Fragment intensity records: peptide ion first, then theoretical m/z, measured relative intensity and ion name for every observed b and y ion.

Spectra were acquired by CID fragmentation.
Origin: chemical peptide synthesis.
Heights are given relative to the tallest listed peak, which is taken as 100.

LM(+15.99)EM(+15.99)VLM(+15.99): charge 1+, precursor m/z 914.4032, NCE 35
• <peak mz="390.169" i="3"/> <b3>
• <peak mz="525.241" i="4"/> <y4>
• <peak mz="537.205" i="12"/> <b4>
• <peak mz="636.273" i="54"/> <b5>
• <peak mz="654.284" i="11"/> <y5>
• <peak mz="749.357" i="100"/> <b6>
• <peak mz="801.319" i="2"/> <y6>

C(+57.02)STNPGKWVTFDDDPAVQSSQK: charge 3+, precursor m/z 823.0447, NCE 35
• <peak mz="248.070" i="5"/> <b2>
• <peak mz="275.171" i="3"/> <y2>
• <peak mz="289.151" i="1"/> <y5(2+)>
• <peak mz="349.118" i="3"/> <b3>
• <peak mz="362.203" i="8"/> <y3>
• <peak mz="373.169" i="3"/> <b7(2+)>
• <peak mz="374.203" i="1"/> <y7(2+)>
• <peak mz="422.730" i="40"/> <y8(2+)>
• <peak mz="449.235" i="33"/> <y4>
• <peak mz="463.161" i="21"/> <b4>
• <peak mz="466.208" i="7"/> <b8(2+)>
• <peak mz="480.243" i="10"/> <y9(2+)>
• <peak mz="515.742" i="11"/> <b9(2+)>
• <peak mz="560.213" i="19"/> <b5>
• <peak mz="566.266" i="9"/> <b10(2+)>
• <peak mz="577.294" i="63"/> <y5>
• <peak mz="595.270" i="7"/> <y11(2+)>
• <peak mz="617.235" i="4"/> <b6>
• <peak mz="639.800" i="14"/> <b11(2+)>
• <peak mz="668.804" i="21"/> <y12(2+)>
• <peak mz="676.362" i="39"/> <y6>
• <peak mz="697.314" i="46"/> <b12(2+)>
• <peak mz="719.328" i="25"/> <y13(2+)>
• <peak mz="745.330" i="25"/> <b7>
• <peak mz="747.400" i="33"/> <y7>
• <peak mz="754.827" i="38"/> <b13(2+)>
• <peak mz="768.862" i="14"/> <y14(2+)>
• <peak mz="812.341" i="91"/> <b14(2+)>
• <peak mz="844.452" i="100"/> <y8>
• <peak mz="860.867" i="14"/> <b15(2+)>
• <peak mz="861.902" i="9"/> <y15(2+)>
• <peak mz="896.386" i="25"/> <b16(2+)>
• <peak mz="925.950" i="2"/> <y16(2+)>
• <peak mz="931.409" i="17"/> <b8>
• <peak mz="945.920" i="38"/> <b17(2+)>
• <peak mz="954.460" i="8"/> <y17(2+)>
• <peak mz="959.479" i="34"/> <y9>
• <peak mz="1002.987" i="67"/> <y18(2+)>
• <peak mz="1009.949" i="70"/> <b18(2+)>
• <peak mz="1030.477" i="51"/> <b9>
• <peak mz="1053.465" i="14"/> <b19(2+)>
• <peak mz="1060.008" i="8"/> <y19(2+)>
• <peak mz="1074.506" i="41"/> <y10>
• <peak mz="1096.981" i="12"/> <b20(2+)>
• <peak mz="1110.532" i="24"/> <y20(2+)>
• <peak mz="1131.525" i="16"/> <b10>
• <peak mz="1154.048" i="3"/> <y21(2+)>
• <peak mz="1161.011" i="16"/> <b21(2+)>
• <peak mz="1189.533" i="46"/> <y11>
• <peak mz="1278.594" i="11"/> <b11>
• <peak mz="1336.602" i="19"/> <y12>
• <peak mz="1393.620" i="3"/> <b12>
• <peak mz="1437.649" i="26"/> <y13>
• <peak mz="1508.647" i="5"/> <b13>
• <peak mz="1536.718" i="2"/> <y14>
• <peak mz="1623.674" i="16"/> <b14>

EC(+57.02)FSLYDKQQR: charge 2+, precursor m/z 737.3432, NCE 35
• <peak mz="290.081" i="9"/> <b2>
• <peak mz="303.178" i="6"/> <y2>
• <peak mz="419.214" i="12"/> <y6(2+)>
• <peak mz="431.236" i="24"/> <y3>
• <peak mz="437.149" i="6"/> <b3>
• <peak mz="475.756" i="13"/> <y7(2+)>
• <peak mz="519.272" i="9"/> <y8(2+)>
• <peak mz="522.229" i="4"/> <b8(2+)>
• <peak mz="524.181" i="4"/> <b4>
• <peak mz="559.331" i="100"/> <y4>
• <peak mz="586.258" i="2"/> <b9(2+)>
• <peak mz="592.807" i="46"/> <y9(2+)>
• <peak mz="637.265" i="5"/> <b5>
• <peak mz="650.287" i="2"/> <b10(2+)>
• <peak mz="672.822" i="54"/> <y10(2+)>
• <peak mz="674.358" i="51"/> <y5>
• <peak mz="800.328" i="4"/> <b6>
• <peak mz="837.421" i="85"/> <y6>
• <peak mz="915.355" i="17"/> <b7>
• <peak mz="950.505" i="32"/> <y7>
• <peak mz="1037.537" i="41"/> <y8>
• <peak mz="1043.450" i="2"/> <b8>
• <peak mz="1171.509" i="4"/> <b9>
• <peak mz="1184.606" i="25"/> <y9>
• <peak mz="1299.567" i="4"/> <b10>

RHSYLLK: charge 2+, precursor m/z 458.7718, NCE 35
• <peak mz="147.113" i="17"/> <y1>
• <peak mz="260.197" i="16"/> <y2>
• <peak mz="272.635" i="4"/> <b4(2+)>
• <peak mz="294.167" i="4"/> <b2>
• <peak mz="312.192" i="2"/> <y5(2+)>
• <peak mz="329.177" i="14"/> <b5(2+)>
• <peak mz="373.281" i="12"/> <y3>
• <peak mz="381.199" i="5"/> <b3>
• <peak mz="385.719" i="7"/> <b6(2+)>
• <peak mz="536.344" i="4"/> <y4>
• <peak mz="544.263" i="15"/> <b4>
• <peak mz="623.376" i="6"/> <y5>
• <peak mz="657.347" i="63"/> <b5>
• <peak mz="760.435" i="11"/> <y6>
• <peak mz="770.431" i="100"/> <b6>

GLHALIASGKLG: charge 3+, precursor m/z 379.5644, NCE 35
• <peak mz="159.113" i="4"/> <y3(2+)>
• <peak mz="171.113" i="9"/> <b2>
• <peak mz="231.140" i="37"/> <y5(2+)>
• <peak mz="246.650" i="6"/> <b5(2+)>
• <peak mz="266.658" i="80"/> <y6(2+)>
• <peak mz="303.192" i="70"/> <b6(2+)>
• <peak mz="308.172" i="15"/> <b3>
• <peak mz="317.218" i="24"/> <y3>
• <peak mz="323.200" i="7"/> <y7(2+)>
• <peak mz="338.711" i="52"/> <b7(2+)>
• <peak mz="374.240" i="4"/> <y4>
• <peak mz="461.272" i="100"/> <y5>
• <peak mz="474.785" i="13"/> <b10(2+)>
• <peak mz="483.790" i="2"/> <y10(2+)>
• <peak mz="492.293" i="35"/> <b5>
• <peak mz="531.327" i="4"/> <b11(2+)>
• <peak mz="532.309" i="52"/> <y6>
• <peak mz="605.377" i="56"/> <b6>
• <peak mz="676.414" i="13"/> <b7>

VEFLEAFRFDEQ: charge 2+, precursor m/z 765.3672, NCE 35
• <peak mz="229.118" i="5"/> <b2>
• <peak mz="276.119" i="8"/> <y2>
• <peak mz="376.187" i="24"/> <b3>
• <peak mz="391.146" i="11"/> <y3>
• <peak mz="456.714" i="3"/> <y7(2+)>
• <peak mz="489.271" i="11"/> <b4>
• <peak mz="496.764" i="3"/> <b8(2+)>
• <peak mz="521.235" i="8"/> <y8(2+)>
• <peak mz="538.214" i="50"/> <y4>
• <peak mz="570.298" i="5"/> <b9(2+)>
• <peak mz="577.777" i="3"/> <y9(2+)>
• <peak mz="618.313" i="37"/> <b5>
• <peak mz="627.811" i="11"/> <b10(2+)>
• <peak mz="651.312" i="37"/> <y10(2+)>
• <peak mz="689.350" i="66"/> <b6>
• <peak mz="692.333" i="24"/> <b11(2+)>
• <peak mz="694.315" i="100"/> <y5>
• <peak mz="715.833" i="21"/> <y11(2+)>
• <peak mz="836.419" i="47"/> <b7>
• <peak mz="841.384" i="74"/> <y6>
• <peak mz="912.421" i="66"/> <y7>
• <peak mz="992.520" i="92"/> <b8>
• <peak mz="1041.464" i="66"/> <y8>
• <peak mz="1139.588" i="39"/> <b9>
• <peak mz="1154.548" i="21"/> <y9>
• <peak mz="1254.615" i="53"/> <b10>
• <peak mz="1301.616" i="29"/> <y10>
• <peak mz="1383.658" i="68"/> <b11>